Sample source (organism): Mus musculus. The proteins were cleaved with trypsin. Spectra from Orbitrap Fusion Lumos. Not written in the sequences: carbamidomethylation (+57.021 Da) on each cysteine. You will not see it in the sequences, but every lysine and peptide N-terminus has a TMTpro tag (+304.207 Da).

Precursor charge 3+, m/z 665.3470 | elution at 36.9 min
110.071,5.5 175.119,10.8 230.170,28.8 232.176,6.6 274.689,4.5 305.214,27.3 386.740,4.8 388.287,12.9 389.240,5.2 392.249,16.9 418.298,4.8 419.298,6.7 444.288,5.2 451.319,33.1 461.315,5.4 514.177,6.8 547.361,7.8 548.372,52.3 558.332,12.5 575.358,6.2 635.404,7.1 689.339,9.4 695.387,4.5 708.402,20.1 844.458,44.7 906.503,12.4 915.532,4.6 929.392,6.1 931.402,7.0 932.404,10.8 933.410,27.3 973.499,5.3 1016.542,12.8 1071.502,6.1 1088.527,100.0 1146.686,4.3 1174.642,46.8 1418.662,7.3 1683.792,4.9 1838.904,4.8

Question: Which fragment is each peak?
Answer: 451.319 [y1], 548.372 [y2], 274.689 [y2++], 708.402 [y3], 906.503 [y5], 461.315 [b1], 575.358 [b2], 844.458 [b5], 973.499 [b6], 1088.527 [b7], 558.332 [b2-NH3], 1071.502 [b7-NH3], 547.361 [a2], 514.177 [int(PGDED)], 305.214 [whole tag]

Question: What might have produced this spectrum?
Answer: RNPGDEDPTCPK, 99%

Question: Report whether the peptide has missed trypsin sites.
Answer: Cleavage did not occur after R1; the total is 1.

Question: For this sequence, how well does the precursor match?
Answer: Against the calculated m/z of 665.3467, the error is +0.4 ppm.